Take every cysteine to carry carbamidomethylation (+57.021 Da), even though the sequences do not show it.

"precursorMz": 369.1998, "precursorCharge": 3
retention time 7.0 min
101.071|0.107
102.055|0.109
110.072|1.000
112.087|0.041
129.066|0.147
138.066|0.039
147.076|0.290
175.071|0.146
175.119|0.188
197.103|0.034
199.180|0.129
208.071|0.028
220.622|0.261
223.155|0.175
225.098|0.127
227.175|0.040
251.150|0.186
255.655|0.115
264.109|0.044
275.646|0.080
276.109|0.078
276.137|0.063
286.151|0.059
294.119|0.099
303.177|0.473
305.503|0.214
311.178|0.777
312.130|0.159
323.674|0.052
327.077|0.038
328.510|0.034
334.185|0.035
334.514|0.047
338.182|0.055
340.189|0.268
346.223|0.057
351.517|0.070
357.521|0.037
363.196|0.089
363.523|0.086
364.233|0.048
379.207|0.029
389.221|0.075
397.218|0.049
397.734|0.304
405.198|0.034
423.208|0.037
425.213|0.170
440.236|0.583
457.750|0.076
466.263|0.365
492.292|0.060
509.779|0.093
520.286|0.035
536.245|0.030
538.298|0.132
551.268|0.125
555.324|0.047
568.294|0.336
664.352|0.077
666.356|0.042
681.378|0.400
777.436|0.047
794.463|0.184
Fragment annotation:
175.12: y1
303.18: y2
440.24: y3
220.62: y3^2
568.29: y4
681.38: y5
794.46: y6
397.73: y6^2
466.26: y7^2
311.18: y7^3
509.78: y8^2
340.19: y8^3
175.07: b2
312.13: b3
425.21: b4
538.30: b5
666.36: b6
286.15: y2-NH3
423.21: y3-NH3
551.27: y4-NH3
276.14: y4-NH3^2
664.35: y5-NH3
777.44: y6-NH3
389.22: y6-NH3^2
457.75: y7-NH3^2
294.12: b3-H2O
520.29: b5-H2O
147.08: a2
397.22: a4
363.20: precursor-H2O^3
363.52: precursor-NH3^3
197.10: int. SH-CO
199.18: int. LI-CO
223.16: int. HL-CO
225.10: int. SH
227.18: int. LI
251.15: int. HL
338.18: int. SHL
364.23: int. HLI
379.21: int. IQH
492.29: int. HLIQ
101.07: imm. Q
110.07: imm. H
112.09: imm. R-NH3
Ranking: {"SSHLIQHQR": "50%", "SSHLLQHQR": "50%"}
The sequence fits with Ile and with Leu.

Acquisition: Sample from Homo sapiens. Experimental condition: strain: U2OS; material: cells; extract: SUMO-modified peptides enriched; method: Q Exactive HF, fractionated; fraction: fraction 5. Peptides were fragmented with HCD.